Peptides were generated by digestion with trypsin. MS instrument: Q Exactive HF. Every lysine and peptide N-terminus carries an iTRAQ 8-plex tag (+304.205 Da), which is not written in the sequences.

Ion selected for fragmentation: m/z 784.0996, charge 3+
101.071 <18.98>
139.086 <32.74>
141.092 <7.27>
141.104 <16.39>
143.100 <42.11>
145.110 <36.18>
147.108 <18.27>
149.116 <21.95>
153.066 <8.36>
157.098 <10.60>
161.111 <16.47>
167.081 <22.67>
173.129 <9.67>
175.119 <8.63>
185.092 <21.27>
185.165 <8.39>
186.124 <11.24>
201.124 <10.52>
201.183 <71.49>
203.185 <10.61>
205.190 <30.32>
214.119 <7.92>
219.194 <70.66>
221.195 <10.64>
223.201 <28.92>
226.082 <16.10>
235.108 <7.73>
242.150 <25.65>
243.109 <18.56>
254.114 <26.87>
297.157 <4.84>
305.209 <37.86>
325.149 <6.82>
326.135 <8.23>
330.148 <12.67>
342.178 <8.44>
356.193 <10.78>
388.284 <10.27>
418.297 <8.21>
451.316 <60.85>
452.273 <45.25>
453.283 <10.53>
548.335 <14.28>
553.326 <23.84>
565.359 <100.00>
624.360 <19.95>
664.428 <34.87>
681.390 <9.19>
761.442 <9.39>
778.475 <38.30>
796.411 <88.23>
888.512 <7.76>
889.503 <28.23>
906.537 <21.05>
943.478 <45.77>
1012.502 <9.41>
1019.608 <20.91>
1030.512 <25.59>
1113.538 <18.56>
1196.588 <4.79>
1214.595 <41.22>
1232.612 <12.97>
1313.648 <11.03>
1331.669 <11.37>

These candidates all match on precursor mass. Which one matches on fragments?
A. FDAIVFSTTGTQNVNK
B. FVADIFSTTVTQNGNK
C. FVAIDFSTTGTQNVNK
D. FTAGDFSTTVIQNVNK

Choice D, FTAGDFSTTVIQNVNK. Matches among the b and y ions: 6 for A, 3 for B, 6 for C and 15 for D.

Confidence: secure
Ions assigned: y1 = 451.316 | y2 = 565.359 | y3 = 664.428 | y4 = 778.475 | y5 = 906.537 | y6 = 1019.608 | b1 = 452.273 | b2 = 553.326 | b3 = 624.360 | b4 = 681.390 | b5 = 796.411 | b6 = 943.478 | b7 = 1030.512 | b9 = 1232.612 | b10 = 1331.669 | y2-NH3 = 548.335 | y4-NH3 = 761.442 | y5-NH3 = 889.503 | b7-H2O = 1012.502 | b8-H2O = 1113.538 | b9-H2O = 1214.595 | b10-H2O = 1313.648 | internal-TV-CO = 173.129 | internal-NV-CO = 186.124 | internal-TV = 201.124 | internal-NV = 214.119 | internal-FS = 235.108 | internal-IQ = 242.150 | internal-QN = 243.109 | internal-QNV = 342.178 | internal-IQN = 356.193 | immonium Q = 101.071 | whole tag = 305.209